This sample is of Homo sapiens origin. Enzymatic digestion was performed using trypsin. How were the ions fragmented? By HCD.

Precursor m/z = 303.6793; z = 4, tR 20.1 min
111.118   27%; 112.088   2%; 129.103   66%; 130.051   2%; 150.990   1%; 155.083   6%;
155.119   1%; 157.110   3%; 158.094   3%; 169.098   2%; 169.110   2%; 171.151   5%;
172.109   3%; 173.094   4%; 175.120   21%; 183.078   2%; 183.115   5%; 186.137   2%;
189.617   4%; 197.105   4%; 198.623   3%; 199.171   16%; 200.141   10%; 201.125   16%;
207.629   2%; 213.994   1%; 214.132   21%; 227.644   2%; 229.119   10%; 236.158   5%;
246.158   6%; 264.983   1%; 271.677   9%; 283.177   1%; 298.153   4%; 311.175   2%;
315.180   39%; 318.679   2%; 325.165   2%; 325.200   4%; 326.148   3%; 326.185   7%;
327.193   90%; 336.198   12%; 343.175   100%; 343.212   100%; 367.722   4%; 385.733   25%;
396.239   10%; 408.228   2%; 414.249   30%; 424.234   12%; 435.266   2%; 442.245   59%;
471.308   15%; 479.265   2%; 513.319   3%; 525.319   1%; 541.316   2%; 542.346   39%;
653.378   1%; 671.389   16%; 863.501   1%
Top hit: RGEVVEAKPAR
Reliability: 99%
Formula: C51H90N18O16 | Mass error: +8.1 ppm | Explained intensity: 79% | Protein match: Pseudouridylate synthase TRUB1 (TRUB1, Q8WWH5) | Protein's organism: Homo sapiens | Precursor neutral mass: 1210.688 Da | Stretches of unproven order: R1-G2
Peak identities:
175.120,y(1)
246.158,y(2)
343.212,y(3)
172.109,y(3) 2+
471.308,y(4)
236.158,y(4) 2+
542.346,y(5)
271.677,y(5) 2+
671.389,y(6)
336.198,y(6) 2+
385.733,y(7) 2+
435.266,y(8) 2+
214.132,b(2)
343.175,b(3)
442.245,b(4)
541.316,b(5)
157.110,y(1)-H2O
158.094,y(1)-NH3
325.200,y(3)-H2O
326.185,y(3)-NH3
227.644,y(4)-NH3 2+
525.319,y(5)-NH3
653.378,y(6)-H2O
327.193,y(6)-H2O 2+
197.105,b(2)-NH3
325.165,b(3)-H2O
326.148,b(3)-NH3
424.234,b(4)-H2O
186.137,a(2)
315.180,a(3)
414.249,a(4)
513.319,a(5)
169.098,internal PA
200.141,internal AK
201.125,internal EV-CO
229.119,internal EV
112.088,R-NH3 immonium